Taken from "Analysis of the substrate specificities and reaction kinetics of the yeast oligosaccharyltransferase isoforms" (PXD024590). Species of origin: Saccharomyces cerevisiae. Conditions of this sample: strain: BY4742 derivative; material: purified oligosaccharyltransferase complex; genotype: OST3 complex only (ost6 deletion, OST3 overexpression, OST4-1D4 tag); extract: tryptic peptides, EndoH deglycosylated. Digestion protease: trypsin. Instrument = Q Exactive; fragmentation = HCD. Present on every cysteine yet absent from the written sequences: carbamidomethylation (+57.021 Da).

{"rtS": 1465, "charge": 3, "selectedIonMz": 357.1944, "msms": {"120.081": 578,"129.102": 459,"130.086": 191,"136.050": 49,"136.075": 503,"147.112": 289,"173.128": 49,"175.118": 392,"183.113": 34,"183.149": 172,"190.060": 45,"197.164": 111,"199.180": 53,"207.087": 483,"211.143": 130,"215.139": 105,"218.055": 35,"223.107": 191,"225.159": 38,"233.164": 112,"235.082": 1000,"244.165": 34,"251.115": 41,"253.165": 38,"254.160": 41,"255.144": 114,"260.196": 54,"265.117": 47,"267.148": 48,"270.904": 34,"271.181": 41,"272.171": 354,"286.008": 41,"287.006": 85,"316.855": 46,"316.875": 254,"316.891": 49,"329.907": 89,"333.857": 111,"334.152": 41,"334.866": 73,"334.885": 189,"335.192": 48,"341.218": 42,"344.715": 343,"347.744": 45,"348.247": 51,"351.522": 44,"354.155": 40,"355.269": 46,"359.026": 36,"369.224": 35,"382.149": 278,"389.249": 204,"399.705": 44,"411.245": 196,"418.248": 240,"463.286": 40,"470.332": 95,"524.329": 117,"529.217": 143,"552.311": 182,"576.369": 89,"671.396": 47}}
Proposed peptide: D[-18.0106]HFFIRPR, fairly high
Intensity explained: 49%; Backbone bonds with an ion: 5 of 7; From protein: Dolichyl-diphosphooligosaccharide--protein glycosyltransferase subunit 1 (OST1, P41543); Position in protein: 319-326; Organism: Saccharomyces cerevisiae; Order taken from the database: D1-H2, I5-R6
Fragment annotation: {"175.118": "y1+ +R", "272.171": "y2+ +P", "271.181": "y4++ +IR", "344.715": "y5++ +F", "418.248": "y6++ +F", "235.082": "b2+ +D[-18.0106]H", "382.149": "b3+ +F", "529.217": "b4+ +F", "399.705": "b6++ +IR", "254.160": "y2-H2O+", "255.144": "y2-NH3+", "411.245": "y3-NH3+", "524.329": "y4-NH3+", "671.396": "y5-NH3+", "207.087": "a2+", "354.155": "a3+", "351.522": "precursor-NH3+++", "120.081": "imm F"}